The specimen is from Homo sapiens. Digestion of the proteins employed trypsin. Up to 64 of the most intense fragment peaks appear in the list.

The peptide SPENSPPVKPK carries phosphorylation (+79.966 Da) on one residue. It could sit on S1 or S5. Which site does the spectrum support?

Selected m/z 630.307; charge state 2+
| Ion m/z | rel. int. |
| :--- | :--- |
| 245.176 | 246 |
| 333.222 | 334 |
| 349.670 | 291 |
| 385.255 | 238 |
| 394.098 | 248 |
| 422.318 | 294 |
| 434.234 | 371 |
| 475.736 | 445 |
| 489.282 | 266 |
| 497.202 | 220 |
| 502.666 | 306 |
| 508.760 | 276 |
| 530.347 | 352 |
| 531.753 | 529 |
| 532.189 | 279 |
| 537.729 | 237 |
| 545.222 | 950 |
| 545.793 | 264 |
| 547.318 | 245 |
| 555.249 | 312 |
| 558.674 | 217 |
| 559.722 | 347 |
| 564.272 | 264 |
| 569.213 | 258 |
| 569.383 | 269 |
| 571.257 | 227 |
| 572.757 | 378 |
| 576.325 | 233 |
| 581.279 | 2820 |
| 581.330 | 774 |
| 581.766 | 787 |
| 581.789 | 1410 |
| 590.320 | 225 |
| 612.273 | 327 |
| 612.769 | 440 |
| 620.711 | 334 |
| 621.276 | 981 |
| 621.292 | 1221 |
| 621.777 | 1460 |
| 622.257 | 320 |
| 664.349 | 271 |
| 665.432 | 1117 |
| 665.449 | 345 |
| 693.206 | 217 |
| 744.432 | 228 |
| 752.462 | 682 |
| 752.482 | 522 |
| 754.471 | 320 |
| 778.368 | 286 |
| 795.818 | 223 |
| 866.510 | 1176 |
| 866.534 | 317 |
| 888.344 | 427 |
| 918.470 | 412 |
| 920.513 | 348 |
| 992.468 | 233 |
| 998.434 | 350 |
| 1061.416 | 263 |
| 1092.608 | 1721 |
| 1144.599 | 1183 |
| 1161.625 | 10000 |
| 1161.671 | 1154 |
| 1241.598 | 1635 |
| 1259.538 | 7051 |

Ion evidence (y7 at 752.462, y8 at 866.510 and y10 at 1092.608) fits S1, not S5. The peptide is S(ph)PENSPPVKPK, with the modification on S1.

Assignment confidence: firm
Fragment matches: 665.432 [y6] | 333.222 [y6 2+] | 752.462 [y7] | 866.510 [y8] | 1092.608 [y10] | 394.098 [b3] | 888.344 [b8] | 489.282 [y9-H2O 2+] | 497.202 [b5-H3PO4] | 918.470 [b9-H3PO4] | 998.434 [b9-H2O] | 621.292 [precursor-H2O 2+]